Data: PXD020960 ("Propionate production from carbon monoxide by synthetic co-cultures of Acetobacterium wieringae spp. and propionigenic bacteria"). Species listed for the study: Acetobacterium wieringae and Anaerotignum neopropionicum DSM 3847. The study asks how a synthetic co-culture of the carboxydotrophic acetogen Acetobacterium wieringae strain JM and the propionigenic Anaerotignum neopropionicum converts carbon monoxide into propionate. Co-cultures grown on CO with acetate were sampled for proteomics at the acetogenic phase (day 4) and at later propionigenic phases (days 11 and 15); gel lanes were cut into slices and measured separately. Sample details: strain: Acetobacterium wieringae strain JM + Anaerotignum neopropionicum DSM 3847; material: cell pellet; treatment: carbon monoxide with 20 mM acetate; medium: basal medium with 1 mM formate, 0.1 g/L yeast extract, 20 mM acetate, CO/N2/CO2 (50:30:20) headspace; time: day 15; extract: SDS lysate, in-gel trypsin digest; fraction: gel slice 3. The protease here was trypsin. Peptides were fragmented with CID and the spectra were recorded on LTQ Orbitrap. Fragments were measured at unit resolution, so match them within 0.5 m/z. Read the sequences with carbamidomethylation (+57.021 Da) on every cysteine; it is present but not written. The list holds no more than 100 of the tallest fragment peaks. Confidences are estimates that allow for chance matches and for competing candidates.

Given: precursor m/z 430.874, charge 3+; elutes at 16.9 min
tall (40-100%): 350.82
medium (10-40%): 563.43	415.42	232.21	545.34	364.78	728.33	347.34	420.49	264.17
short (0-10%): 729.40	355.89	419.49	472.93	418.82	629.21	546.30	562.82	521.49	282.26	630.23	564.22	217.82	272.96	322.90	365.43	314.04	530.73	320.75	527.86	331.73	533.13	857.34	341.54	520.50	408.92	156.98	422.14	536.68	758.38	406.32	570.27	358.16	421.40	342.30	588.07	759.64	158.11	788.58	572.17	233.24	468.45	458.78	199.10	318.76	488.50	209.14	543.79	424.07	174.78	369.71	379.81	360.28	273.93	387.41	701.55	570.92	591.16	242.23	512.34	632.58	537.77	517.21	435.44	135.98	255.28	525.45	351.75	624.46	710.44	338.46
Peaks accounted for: 232.21 is y2 +GR, 347.34 is y3 +D, 563.43 is y5 +ES, 282.26 is y5(2+), 331.73 is y6(2+) +V, 629.21 is b6, 728.33 is b7 +V, 364.78 is b7(2+), 857.34 is b8 +E, 472.93 is b9(2+) +S, 545.34 is y5-H2O, 355.89 is b7-H2O(2+), 420.49 is b8-H2O(2+), 546.30 is y5-H2O M+1, 729.40 is b7 M+1
Possible identities:
* SIHAYGVESDGR - 99%
PTMs: none; Molecular formula: C54H83N17O20; Backbone bonds with an ion: 5 of 11; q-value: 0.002; Observed mass: 1289.600 Da; Peptide ends: one end was not made by the enzyme